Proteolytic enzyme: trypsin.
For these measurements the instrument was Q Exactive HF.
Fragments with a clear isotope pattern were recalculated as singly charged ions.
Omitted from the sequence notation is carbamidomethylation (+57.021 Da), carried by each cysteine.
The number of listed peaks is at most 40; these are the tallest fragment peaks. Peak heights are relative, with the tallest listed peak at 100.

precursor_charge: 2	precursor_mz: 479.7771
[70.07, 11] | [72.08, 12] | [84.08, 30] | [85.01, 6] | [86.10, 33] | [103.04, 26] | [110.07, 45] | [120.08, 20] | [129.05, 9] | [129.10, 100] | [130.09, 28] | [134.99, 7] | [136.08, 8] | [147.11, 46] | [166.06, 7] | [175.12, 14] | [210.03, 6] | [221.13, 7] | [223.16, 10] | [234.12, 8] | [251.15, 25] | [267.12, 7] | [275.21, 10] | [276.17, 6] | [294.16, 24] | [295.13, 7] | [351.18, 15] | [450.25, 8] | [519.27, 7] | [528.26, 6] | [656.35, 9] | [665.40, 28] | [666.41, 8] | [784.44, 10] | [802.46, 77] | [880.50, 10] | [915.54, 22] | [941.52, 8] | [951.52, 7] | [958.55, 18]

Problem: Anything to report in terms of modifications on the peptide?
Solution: Modified: yes (carbamylation on the N-terminus).

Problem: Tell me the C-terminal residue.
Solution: K, lysine.

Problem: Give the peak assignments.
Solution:
y(1) 147.11
y(2) 275.21
y(6) 665.40
y(7) 802.46
b(2) 294.16
b(3) 351.18
b(4) 450.25
y(1)-NH3 130.09
y(7)-H2O 784.44
b(5)-H2O 519.27
a(1) 129.10
p 958.55
int(FK) 276.17
imm(V) 72.08
imm(K-NH3) 84.08
imm(L/I) 86.10
imm(H) 110.07
imm(F) 120.08

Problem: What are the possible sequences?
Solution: [+43.0058]-LHGVSFKK 90%